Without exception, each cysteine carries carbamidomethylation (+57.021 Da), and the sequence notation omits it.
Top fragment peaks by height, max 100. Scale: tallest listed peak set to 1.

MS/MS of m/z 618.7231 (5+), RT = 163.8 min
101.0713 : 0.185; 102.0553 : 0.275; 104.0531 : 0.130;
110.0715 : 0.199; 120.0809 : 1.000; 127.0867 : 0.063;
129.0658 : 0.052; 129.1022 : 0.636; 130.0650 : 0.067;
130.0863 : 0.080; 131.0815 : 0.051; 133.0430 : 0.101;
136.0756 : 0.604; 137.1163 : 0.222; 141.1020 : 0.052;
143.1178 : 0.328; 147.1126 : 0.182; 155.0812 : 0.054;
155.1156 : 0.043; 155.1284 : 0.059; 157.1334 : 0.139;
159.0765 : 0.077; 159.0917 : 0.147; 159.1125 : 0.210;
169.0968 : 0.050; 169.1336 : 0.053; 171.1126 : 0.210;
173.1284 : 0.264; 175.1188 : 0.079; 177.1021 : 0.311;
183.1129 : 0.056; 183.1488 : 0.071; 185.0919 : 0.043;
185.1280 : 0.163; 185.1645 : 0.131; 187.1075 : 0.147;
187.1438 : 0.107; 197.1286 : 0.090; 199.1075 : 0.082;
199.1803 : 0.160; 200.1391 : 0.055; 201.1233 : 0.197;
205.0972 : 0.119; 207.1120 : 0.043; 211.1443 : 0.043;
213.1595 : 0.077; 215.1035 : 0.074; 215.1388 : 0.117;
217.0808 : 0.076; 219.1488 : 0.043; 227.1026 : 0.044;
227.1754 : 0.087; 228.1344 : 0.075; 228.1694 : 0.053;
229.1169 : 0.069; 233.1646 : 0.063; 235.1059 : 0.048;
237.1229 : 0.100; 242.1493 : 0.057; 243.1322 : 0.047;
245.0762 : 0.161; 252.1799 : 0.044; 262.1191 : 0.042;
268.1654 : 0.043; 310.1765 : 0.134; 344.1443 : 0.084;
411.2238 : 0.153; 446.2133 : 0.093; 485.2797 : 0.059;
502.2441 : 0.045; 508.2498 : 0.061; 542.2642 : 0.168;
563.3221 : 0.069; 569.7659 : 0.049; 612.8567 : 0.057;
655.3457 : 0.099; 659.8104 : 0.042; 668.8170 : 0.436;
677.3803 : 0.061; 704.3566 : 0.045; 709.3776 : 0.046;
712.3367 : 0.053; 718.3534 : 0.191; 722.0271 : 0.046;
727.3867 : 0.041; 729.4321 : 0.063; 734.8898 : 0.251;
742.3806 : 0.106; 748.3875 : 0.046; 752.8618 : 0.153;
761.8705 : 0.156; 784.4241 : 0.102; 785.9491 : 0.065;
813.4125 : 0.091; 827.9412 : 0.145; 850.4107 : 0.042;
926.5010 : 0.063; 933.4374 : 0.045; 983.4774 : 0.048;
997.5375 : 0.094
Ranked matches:
- TPCKGGIRYSTDVSVDEVKALASLMTYK [near certain, 99%]
Modified residues: only the fixed ones
Calculated monoisotopic mass: 3088.5573 Da
Precursor error: +7.0 ppm
Measured neutral mass: 3088.579 Da
Identified fragments:
147.1126 → y(1)
310.1765 → y(2)
411.2238 → y(3)
542.2642 → y(4)
655.3457 → y(5)
742.3806 → y(6)
813.4125 → y(7)
926.5010 → y(8)
997.5375 → y(9)
563.3221 → y(10)(2+)
612.8567 → y(11)(2+)
677.3803 → y(12)(2+)
734.8898 → y(13)(2+)
784.4241 → y(14)(2+)
827.9412 → y(15)(2+)
199.1075 → b(2)
668.8170 → b(12)(2+)
446.2133 → b(12)(3+)
718.3534 → b(13)(2+)
761.8705 → b(14)(2+)
508.2498 → b(14)(3+)
933.4374 → b(17)(2+)
722.0271 → b(20)(3+)
129.1022 → y(1)-H2O
130.0863 → y(1)-NH3
659.8104 → b(12)-H2O(2+)
752.8618 → b(14)-H2O(2+)
171.1126 → a(2)
228.1344 → GGI internal
344.1443 → VDE internal
102.0553 → imm E
104.0531 → imm M
133.0430 → imm C(cam)
136.0756 → imm Y

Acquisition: Biological source: Homo sapiens. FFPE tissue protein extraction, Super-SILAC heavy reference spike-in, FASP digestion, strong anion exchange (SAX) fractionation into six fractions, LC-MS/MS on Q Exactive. Recorded for this sample: material: prostate tissue (FFPE radical prostatectomy); extract: whole cell protein extract, SAX fractionated; method: Super-SILAC spike-in reference, Q Exactive. The digest was prepared with trypsin. Which fragmentation method? HCD.